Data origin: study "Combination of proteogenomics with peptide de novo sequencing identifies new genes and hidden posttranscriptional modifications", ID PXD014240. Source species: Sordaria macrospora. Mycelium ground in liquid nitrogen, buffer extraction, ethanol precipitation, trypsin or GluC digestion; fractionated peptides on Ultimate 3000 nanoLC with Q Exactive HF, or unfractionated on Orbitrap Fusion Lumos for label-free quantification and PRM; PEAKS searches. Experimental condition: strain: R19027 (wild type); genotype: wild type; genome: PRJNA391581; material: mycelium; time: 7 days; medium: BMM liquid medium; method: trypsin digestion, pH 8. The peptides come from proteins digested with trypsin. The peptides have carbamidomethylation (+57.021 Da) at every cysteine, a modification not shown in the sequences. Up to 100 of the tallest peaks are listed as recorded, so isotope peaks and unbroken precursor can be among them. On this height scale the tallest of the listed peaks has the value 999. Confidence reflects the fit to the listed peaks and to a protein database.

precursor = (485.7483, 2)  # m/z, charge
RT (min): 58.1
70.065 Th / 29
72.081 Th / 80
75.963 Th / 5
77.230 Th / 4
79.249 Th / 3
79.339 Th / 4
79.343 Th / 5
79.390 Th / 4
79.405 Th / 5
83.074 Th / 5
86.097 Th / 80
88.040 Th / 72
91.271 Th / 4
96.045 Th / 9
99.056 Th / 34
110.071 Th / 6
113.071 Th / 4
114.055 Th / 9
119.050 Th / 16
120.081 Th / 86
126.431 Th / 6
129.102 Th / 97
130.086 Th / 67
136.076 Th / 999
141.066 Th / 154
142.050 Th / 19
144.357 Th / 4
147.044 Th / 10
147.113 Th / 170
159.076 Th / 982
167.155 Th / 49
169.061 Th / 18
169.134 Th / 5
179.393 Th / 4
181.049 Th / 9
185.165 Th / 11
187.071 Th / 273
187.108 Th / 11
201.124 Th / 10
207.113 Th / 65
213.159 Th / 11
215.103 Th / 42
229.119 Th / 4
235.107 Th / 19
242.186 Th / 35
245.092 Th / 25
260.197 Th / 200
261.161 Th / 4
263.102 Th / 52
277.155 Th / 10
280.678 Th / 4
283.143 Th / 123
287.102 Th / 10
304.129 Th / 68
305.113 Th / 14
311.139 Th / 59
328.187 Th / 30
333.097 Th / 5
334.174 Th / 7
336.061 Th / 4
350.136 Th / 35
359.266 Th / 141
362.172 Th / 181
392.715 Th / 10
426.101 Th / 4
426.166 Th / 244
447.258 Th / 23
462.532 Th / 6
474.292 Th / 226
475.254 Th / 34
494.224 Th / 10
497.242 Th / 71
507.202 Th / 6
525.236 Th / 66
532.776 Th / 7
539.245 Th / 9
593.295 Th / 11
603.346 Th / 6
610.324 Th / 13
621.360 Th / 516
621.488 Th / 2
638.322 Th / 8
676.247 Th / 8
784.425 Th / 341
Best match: EGYFLDVK
Reliability: very likely, 90%
Lower-ranked matches: none in contention
Molecular formula: C46H67N9O14
Theoretical neutral mass: 969.4807 Da
Share of listed intensity explained: 71%
Bonds covered: 4 of 7
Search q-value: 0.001
Observed mass: 969.482 Da
Peak identities:
72.081	imm(V)
86.097	imm(L/I)
88.040	imm(D)
120.081	imm(F)
129.102	y1-H2O
130.086	y1-NH3
136.076	imm(Y)
147.113	y1
159.076	a2
169.061	b2-H2O
187.071	b2
187.108	int. DV-CO
201.124	int. LD-CO
215.103	int. DV
229.119	int. LD
261.161	int. FL
283.143	int. YF-CO
311.139	int. YF
328.187	int. LDV
350.136	b3
392.715	y6++
474.292	y4
475.254	int. FLDV
603.346	y5-H2O
621.360	y5
784.425	y6